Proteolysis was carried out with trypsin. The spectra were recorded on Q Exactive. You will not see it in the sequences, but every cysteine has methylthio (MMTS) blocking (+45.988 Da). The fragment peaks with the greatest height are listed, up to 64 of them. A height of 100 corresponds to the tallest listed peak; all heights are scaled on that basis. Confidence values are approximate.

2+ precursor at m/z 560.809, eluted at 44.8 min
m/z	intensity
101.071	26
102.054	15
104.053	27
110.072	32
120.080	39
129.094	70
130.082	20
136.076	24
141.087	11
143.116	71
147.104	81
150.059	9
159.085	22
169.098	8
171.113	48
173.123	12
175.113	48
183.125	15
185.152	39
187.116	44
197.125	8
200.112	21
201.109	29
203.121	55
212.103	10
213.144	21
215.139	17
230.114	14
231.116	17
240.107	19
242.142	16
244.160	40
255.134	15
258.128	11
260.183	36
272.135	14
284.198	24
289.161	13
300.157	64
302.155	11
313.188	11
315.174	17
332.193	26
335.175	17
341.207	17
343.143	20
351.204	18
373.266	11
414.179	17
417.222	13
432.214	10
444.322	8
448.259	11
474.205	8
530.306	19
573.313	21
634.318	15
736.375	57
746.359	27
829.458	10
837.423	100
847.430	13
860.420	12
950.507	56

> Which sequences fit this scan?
{"AVITYNQGVR": "99%"}

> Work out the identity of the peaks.
573.313 [y5], 736.375 [y6], 837.423 [y7], 950.507 [y8], 171.113 [b2], 284.198 [b3], 847.430 [b8], 101.071 [Imm-Q], 136.076 [Imm-Y]

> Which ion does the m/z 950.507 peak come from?
Ion: y8. m/z: 950.507. Corresponds to the last 8 residues (ITYNQGVR), charge 1+.

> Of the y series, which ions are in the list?
y5, y6, y7 and y8.

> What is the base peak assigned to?
The m/z 837.423 peak is y7, meaning the last 7 residues (TYNQGVR), charge 1+.